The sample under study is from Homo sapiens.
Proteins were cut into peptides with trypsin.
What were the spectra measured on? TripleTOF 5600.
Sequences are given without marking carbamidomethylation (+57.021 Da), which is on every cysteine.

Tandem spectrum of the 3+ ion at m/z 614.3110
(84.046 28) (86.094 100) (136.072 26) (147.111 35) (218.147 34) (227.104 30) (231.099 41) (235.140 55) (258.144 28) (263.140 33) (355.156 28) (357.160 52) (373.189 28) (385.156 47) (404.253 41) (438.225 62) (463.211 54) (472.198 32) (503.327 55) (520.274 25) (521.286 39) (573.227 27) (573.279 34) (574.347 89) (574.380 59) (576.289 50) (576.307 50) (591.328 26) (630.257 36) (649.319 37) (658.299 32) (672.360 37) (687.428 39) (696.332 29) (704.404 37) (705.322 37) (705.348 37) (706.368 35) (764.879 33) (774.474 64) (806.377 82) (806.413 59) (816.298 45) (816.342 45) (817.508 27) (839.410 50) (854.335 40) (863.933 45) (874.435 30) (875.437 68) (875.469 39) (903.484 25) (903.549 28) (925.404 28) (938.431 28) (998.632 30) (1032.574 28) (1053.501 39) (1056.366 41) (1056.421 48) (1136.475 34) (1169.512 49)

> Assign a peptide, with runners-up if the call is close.
YVASEVCEESIAVGTVK
Probability: 99%
Alternatives: -

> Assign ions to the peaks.
147.111 = y1+; 404.253 = y4+; 503.327 = y5+; 574.347 = y6+; 687.428 = y7+; 774.474 = y8+; 1032.574 = y10+; 839.410 = y16++; 263.140 = b2+; 649.319 = b6+; 1136.475 = b10-H2O+; 235.140 = a2+; 258.144 = internal-VAS; 84.046 = E-H2O immonium; 86.094 = L/I immonium

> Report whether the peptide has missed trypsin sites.
No missed cleavages.